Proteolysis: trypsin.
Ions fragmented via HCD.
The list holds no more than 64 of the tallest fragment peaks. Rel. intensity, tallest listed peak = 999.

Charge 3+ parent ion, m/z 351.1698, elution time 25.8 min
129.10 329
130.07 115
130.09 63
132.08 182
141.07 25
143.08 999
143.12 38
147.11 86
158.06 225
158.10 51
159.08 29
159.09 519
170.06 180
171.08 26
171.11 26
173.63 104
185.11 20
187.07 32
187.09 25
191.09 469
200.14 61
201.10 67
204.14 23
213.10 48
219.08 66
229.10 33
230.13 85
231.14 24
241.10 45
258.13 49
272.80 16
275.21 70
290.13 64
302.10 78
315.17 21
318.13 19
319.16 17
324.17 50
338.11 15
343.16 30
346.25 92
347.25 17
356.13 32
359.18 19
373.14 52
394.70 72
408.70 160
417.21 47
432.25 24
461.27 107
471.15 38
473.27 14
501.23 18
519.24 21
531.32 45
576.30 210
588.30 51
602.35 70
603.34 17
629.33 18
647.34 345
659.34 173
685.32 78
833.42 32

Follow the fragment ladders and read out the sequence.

A neutral mass of 1050.488 Da follows from the precursor at m/z 351.1698 with charge 3+.

y ladder from the C-terminus, baseline water + proton = 19.018:
y1 147.11: +128.09 = K
y2 275.21: +128.10 = K
y3 346.25: +71.04 = A
y4 461.27: +115.02 = D
y5 576.30: +115.03 = D
y6 647.34: +71.04 = A
y7 833.42: +186.08 = W
Mass difference, last y ion to MH+: 218.07 = possibly A + M(+15.99), or M + S (order not shown)

These steps get as far as (218.07 Da)WADDAKK, leaving the gaps open.

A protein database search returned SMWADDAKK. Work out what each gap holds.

SM accounts for the 218.07 gap (calc. 218.073).
Peptide mass: 1050.480 Da (calculated).

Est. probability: 99%
Assignments:
129.10	y1-H2O
130.09	y1-NH3
147.11	y1
159.08	internal-AD-CO
159.09	imm(W)
173.63	y3++
187.07	internal-AD
191.09	a2
200.14	internal-AK
219.08	b2
230.13	internal-WA-CO
231.14	y4++
258.13	internal-WA
275.21	y2
290.13	internal-MW-CO
302.10	internal-ADD
315.17	y6-H2O++
318.13	internal-MW
324.17	y6++
346.25	y3
373.14	internal-ADDA
408.70	y7-NH3++
417.21	y7++
461.27	y4
576.30	y5
629.33	y6-H2O
647.34	y6
833.42	y7